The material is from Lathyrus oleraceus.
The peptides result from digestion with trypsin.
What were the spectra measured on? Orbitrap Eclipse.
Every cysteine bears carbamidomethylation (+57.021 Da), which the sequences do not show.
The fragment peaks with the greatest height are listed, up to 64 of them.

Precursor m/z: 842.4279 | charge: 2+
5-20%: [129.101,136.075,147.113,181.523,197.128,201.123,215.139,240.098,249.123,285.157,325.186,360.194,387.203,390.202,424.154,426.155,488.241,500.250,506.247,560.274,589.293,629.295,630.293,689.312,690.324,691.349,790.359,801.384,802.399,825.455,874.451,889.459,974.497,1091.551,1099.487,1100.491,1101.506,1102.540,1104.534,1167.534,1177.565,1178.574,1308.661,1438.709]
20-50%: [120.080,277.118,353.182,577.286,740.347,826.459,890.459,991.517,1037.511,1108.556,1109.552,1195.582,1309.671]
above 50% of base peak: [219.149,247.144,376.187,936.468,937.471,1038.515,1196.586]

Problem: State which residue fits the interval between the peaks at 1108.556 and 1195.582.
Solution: The gap is 87.026, which matches serine (S), residue mass 87.032.

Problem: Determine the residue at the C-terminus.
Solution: Residue: lysine (K).

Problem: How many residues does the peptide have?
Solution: Its length is 15 residues.

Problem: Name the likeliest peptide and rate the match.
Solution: VFEISATPVYAEETK
Confidence: confident, 99%

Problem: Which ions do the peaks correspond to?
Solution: {"imm(F)": 120.080, "y1-18": 129.101, "imm(Y)": 136.075, "y1": 147.113, "int. PV": 197.128, "int. IS": 201.123, "a2": 219.149, "b2": 247.144, "int. FE-28": 249.123, "int. FE": 277.118, "int. PVY": 360.194, "b3": 376.187, "int. FEI": 390.202, "y4-18": 488.241, "y4": 506.247, "int. PVYAE": 560.274, "y5": 577.286, "y11-18^2+": 589.293, "int. PVYAEE": 689.312, "y6": 740.347, "y8": 936.468, "y9": 1037.511, "y10": 1108.556, "y11-18": 1177.565, "y11-17": 1178.574, "y11": 1195.582, "y12": 1308.661}

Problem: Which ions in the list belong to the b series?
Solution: b2 and b3.

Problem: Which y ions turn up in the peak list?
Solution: y1, y4, y5, y6, y8, y9, y10, y11 and y12.

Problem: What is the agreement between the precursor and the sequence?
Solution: theoretical_mz=842.4274; error=+0.6 ppm.